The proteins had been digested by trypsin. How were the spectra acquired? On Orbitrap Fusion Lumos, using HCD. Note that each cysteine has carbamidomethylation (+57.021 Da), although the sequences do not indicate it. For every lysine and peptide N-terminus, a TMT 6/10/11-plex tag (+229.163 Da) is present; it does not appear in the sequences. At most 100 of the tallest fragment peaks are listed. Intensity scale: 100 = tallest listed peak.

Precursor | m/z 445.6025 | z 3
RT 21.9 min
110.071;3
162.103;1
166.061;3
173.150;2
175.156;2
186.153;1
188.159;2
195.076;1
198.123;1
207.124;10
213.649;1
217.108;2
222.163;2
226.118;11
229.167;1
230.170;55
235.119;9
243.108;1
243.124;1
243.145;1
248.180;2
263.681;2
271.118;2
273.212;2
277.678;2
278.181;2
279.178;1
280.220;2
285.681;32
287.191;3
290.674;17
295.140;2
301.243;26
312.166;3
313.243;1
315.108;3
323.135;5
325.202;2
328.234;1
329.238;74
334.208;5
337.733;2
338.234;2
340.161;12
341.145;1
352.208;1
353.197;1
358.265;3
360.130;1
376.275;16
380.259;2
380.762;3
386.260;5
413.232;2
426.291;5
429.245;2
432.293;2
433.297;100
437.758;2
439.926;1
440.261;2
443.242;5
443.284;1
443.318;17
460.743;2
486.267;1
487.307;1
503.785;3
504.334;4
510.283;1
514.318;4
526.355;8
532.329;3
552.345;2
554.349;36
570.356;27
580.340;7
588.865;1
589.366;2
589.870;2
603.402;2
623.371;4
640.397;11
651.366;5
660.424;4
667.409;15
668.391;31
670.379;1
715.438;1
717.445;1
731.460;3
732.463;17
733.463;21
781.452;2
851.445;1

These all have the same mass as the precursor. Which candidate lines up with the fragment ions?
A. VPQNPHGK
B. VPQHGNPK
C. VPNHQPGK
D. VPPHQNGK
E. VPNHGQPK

A: VPQNPHGK. Count of matched b and y ions: 12 for A, 6 for B, 5 for C, 5 for D and 4 for E.

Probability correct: 99%
Ion assignments: 376.275: y1, 433.297: y2, 570.356: y3, 285.681: y3++, 667.409: y4, 334.208: y4++, 781.452: y5, 503.785: y7++, 329.238: b1, 426.291: b2, 554.349: b3, 668.391: b4, 358.265: y1-H2O, 552.345: y3-H2O, 651.366: b4-NH3, 443.242: b6-NH3++, 301.243: a1, 526.355: a3, 640.397: a4, 439.926: precursor-NH3+++, 198.123: internal-PQ-CO, 207.124: internal-PH-CO, 226.118: internal-PQ, 235.119: internal-PH, 243.108: internal-QN, 340.161: internal-PQN, 110.071: immonium H, 230.170: whole tag, 440.261: precursor-NH3+++ isotope